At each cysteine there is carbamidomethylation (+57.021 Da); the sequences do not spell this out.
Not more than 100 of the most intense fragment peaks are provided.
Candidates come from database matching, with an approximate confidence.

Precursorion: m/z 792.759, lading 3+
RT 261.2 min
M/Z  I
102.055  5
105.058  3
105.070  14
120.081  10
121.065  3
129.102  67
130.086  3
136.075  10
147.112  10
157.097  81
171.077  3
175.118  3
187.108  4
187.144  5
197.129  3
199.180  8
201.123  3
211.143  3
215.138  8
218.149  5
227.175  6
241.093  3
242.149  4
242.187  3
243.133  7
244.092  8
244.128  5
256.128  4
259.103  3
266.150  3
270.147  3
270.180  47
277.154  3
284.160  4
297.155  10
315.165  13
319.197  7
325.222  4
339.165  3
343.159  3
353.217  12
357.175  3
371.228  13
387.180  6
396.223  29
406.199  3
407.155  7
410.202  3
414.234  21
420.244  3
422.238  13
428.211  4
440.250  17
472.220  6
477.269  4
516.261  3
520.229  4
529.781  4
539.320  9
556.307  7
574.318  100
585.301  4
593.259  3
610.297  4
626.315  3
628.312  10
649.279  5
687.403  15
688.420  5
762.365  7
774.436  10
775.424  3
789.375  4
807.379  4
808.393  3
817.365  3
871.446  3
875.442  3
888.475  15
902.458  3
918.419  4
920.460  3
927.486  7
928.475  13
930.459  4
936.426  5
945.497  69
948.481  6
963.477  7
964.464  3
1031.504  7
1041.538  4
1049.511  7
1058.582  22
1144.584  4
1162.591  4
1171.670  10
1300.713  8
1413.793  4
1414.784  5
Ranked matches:
1) [Carbamyl]-ILTSVDQYLELIGNSLPGTTAK [0.99]
Monoisotopic mass: 2375.2584 Da; Matched intensity: 73%; Backbone bonds with an ion: 17 of 21; From protein: Protein Niban 2 (NIBAN2, Q96TA1); Residues the ladder does not order: S4-Y8
Identified fragments: Imm-E (102.055) | a1 (129.102) | y1-NH3 (130.086) | Imm-Y (136.075) | y1 (147.112) | b1 (157.097) | int SV (187.108) | int LT-CO (187.144) | int LT-H2O (197.129) | int LI-CO (199.180) | y2-NH3 (201.123) | int LP (211.143) | int LT (215.138) | y2 (218.149) | int LI (227.175) | int GNS-H2O (241.093) | a2 (242.187) | int LE (243.133) | int DQ (244.092) | int PGT (256.128) | int GNS (259.103) | b2 (270.180) | int YL (277.154) | int NSL-H2O (297.155) | int NSL (315.165) | y3 (319.197) | int VDQ (343.159) | b3-H2O (353.217) | int PGTT (357.175) | b3 (371.228) | int YLE (406.199) | int DQY (407.155) | y4 (420.244) | int PGTTA (428.211) | b4-H2O (440.250) | y5 (477.269) | b5-H2O (539.320) | y6-H2O (556.307) | y6 (574.318) | y7 (687.403) | y8 (774.436) | y9-NH3 (871.446) | y9 (888.475) | y10-H2O (927.486) | y10-NH3 (928.475) | y10 (945.497) | b8 (963.477) | y11 (1058.582) | y12 (1171.670) | y13 (1300.713) | y14 (1413.793) | y14 iso1 (1414.784)

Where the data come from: The material is from Homo sapiens. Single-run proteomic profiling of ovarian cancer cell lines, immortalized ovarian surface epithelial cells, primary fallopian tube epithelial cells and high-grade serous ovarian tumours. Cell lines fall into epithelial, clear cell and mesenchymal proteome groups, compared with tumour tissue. The sample was digested using trypsin. Fragmented by HCD.